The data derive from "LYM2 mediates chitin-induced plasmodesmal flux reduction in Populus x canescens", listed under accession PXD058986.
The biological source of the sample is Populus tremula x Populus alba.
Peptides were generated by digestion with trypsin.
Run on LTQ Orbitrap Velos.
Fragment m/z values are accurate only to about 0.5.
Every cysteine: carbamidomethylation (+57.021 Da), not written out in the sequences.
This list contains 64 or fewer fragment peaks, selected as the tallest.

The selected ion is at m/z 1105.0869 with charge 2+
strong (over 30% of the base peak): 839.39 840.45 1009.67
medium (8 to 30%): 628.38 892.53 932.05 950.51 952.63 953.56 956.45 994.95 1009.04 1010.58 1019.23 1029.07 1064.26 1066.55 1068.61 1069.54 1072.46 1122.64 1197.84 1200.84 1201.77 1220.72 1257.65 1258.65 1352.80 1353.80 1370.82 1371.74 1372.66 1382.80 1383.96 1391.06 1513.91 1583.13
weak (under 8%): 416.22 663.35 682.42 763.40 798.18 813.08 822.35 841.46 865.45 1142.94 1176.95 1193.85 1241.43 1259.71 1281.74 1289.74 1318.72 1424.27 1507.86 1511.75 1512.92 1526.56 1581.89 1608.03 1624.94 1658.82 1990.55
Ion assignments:
416.22 y3 +LQR
628.38 y5 +PD
839.39 y7 +PN
952.63 y8 +L
1009.67 y9 +G
1122.64 y10 +L
1382.80 y12 +LM(ox)
1511.75 y13 +E
1624.94 y14 +I
813.08 y14^2
1257.65 b12
1370.82 b13 +L
1581.89 b15 +PN
1608.03 y14-NH3
1069.54 b10-H2O
1352.80 b13-H2O
840.45 y7+i
953.56 y8+i
1010.58 y9+i
1258.65 b12+i
1371.74 b13+i
1383.96 y12+i
1512.92 y13+i
Possible sequences:
  ALQGTNIELM(ox)LGLPNPDLQR 0.99
PTMs: oxidation on M10; Calculated mass: 2208.1573 Da; Error: +0.9 ppm; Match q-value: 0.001